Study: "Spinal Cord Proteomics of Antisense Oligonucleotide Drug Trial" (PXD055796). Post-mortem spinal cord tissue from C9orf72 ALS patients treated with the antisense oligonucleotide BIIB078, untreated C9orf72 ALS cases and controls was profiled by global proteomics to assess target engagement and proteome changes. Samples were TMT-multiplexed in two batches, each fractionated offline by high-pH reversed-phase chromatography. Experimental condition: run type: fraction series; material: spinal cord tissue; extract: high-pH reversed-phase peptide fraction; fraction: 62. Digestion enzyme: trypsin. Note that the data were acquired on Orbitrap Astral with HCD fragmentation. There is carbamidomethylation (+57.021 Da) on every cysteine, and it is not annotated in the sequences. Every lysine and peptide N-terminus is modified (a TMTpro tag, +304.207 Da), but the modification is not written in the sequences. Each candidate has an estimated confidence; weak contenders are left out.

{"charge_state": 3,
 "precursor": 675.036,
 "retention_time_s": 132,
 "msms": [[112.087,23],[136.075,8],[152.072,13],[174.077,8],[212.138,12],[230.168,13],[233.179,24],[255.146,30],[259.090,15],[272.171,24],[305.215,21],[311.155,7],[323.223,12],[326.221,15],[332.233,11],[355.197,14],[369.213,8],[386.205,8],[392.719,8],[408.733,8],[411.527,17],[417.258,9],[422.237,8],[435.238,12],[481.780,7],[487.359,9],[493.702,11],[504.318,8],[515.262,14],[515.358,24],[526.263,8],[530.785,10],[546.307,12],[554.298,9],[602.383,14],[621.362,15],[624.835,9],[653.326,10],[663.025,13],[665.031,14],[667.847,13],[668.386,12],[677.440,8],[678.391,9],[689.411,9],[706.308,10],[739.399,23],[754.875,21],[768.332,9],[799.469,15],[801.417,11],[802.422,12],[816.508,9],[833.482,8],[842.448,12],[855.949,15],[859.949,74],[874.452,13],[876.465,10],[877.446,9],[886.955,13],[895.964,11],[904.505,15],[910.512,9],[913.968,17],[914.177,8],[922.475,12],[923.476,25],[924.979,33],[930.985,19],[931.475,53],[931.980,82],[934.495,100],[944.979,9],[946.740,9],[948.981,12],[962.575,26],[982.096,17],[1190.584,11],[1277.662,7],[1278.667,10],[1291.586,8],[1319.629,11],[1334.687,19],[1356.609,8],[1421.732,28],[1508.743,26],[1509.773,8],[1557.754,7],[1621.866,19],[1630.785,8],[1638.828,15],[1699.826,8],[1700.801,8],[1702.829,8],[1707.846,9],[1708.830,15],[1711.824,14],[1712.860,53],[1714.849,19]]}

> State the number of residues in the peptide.
13 amino acid residues.

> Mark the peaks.
272.171 y2 | 417.258 y4^2 | 962.575 y5 | 481.780 y5^2 | 546.307 y6^2 | 1277.662 y8 | 1334.687 y9 | 667.847 y9^2 | 1421.732 y10 | 1508.743 y11 | 754.875 y11^2 | 1621.866 y12 | 515.358 b2 | 602.383 b3 | 689.411 b4 | 1190.584 b9 | 1319.629 b10 | 876.465 b11^2 | 924.979 b12^2 | 255.146 y2-17 | 802.422 y12-18^2 | 487.359 a2 | 112.087 immonium R-17 | 305.215 tag ion | 1278.667 y8 M+1

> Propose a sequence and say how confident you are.
#1 PLSSGGEEEEKPR: 99%

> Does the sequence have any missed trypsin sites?
None.

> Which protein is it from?
Cell cycle and apoptosis regulator protein 2 (CCAR2, Q8N163), residues 624 to 636.